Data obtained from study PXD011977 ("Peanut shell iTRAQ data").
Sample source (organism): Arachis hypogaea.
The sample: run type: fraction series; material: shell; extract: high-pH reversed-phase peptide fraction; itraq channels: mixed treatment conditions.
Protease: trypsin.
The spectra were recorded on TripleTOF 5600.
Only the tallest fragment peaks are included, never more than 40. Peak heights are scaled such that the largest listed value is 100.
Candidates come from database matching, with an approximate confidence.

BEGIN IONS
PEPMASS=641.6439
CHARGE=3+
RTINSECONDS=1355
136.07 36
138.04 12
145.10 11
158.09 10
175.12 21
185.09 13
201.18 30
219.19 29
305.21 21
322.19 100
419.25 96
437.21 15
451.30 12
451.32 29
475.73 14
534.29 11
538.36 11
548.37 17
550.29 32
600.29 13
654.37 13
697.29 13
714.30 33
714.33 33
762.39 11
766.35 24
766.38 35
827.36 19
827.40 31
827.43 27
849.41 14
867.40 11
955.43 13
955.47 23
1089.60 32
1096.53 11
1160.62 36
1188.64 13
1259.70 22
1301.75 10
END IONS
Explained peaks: y1 +R (175.12), y2 +F (322.19), y3 +D (437.21), y4 +Y (600.29), y5 +N (714.33), y6 +L (827.40), y7 +Q (955.47), b1 +[iTRAQ8plex]-N (419.25), b2 +M (550.29), b4 +TD (766.38), b5 +T (867.40), b7 +TQ (1096.53), y1-17 (158.09), y5-17 (697.29), b5-18 (849.41), Imm-Y (136.07), tag ion (305.21)
Best match: [iTRAQ8plex]-NMTDTTQLNYDFR
How sure: high, 99%
Lower-ranked matches: none in contention
Modifications: an iTRAQ 8-plex tag on the N-terminus
Monoisotopic mass: 1921.9147 Da
Precursor mass error: -2.5 ppm
Backbone bonds with an ion: 11 of 12
Precursor neutral mass: 1921.910 Da
Stretches of unproven order: T3-D4